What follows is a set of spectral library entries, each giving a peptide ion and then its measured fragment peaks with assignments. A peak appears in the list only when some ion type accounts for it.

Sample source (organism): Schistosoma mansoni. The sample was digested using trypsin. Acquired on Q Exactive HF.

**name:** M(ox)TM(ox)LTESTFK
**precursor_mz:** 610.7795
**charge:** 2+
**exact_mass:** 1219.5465
          mz    Abundance        label
      86.096          836     imm. L/I
     102.055          122       imm. E
     120.081          491       imm. F
     129.102          738       y1-H2O
     130.086          326       y1-NH3
     147.113          479           y1
     185.092           83     b2-CH4SO
     249.090          291           b2
     294.182          393           y2
     482.262          386           y4
     712.353          805           y6
     825.433          999           y7
     908.471          623     y8-CH4SO
     972.476          239           y8
Confidence: 0.99

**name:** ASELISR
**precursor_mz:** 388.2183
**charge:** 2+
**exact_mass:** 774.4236
          mz    Abundance        label
      84.045          287   imm. E-H2O
      86.097          999     imm. L/I
     102.055          296       imm. E
     112.087           45   imm. R-NH3
     141.065           59       b2-H2O
     159.076          195           b2
     175.119          445           y1
     245.124           62       y2-NH3
     262.150          788           y2
     270.108           57       b3-H2O
     375.234          285           y3
     488.319          791           y4
     599.351          104       y5-H2O
     617.361          762           y5
     686.382           69       y6-H2O
     704.394          293           y6
Confidence: 0.99